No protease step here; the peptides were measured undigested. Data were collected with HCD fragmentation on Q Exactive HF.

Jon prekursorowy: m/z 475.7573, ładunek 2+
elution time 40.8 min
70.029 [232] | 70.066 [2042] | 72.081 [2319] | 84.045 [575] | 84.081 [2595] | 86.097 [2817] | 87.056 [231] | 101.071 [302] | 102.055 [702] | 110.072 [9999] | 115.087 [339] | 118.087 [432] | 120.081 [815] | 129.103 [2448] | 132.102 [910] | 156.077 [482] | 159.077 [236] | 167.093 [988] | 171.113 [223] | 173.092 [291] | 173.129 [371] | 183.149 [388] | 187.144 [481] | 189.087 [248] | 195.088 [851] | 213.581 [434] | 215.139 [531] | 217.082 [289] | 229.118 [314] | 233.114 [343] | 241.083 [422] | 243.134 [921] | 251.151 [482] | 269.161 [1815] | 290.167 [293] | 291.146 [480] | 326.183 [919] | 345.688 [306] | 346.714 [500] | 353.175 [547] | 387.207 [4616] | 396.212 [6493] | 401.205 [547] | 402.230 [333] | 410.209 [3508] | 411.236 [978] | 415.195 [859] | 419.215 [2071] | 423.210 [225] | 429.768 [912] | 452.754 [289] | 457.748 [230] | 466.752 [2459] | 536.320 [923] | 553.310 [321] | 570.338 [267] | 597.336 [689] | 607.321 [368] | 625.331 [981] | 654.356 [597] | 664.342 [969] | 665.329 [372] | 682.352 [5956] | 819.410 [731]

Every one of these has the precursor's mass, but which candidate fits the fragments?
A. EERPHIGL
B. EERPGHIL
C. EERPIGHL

Result: C, EERPIGHL.

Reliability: high
Matched peaks: [(70.07, "imm(P)"), (84.05, "imm(E-H2O)"), (86.10, "imm(L/I)"), (102.06, "a1"), (110.07, "imm(H)"), (132.10, "y1"), (167.09, "int(GH-CO)"), (171.11, "int(IG)"), (195.09, "int(GH)"), (241.08, "b2-H2O"), (251.15, "y2-H2O"), (269.16, "y2"), (326.18, "y3"), (346.71, "y6++"), (401.21, "b7-H2O++"), (402.23, "y7-H2O++"), (410.21, "b7++"), (411.24, "y7++"), (415.20, "b3"), (466.75, "precursor-H2O++"), (536.32, "y5"), (597.34, "a5"), (607.32, "b5-H2O"), (625.33, "b5"), (654.36, "a6"), (664.34, "b6-H2O"), (665.33, "b6-NH3"), (682.35, "b6"), (819.41, "b7")]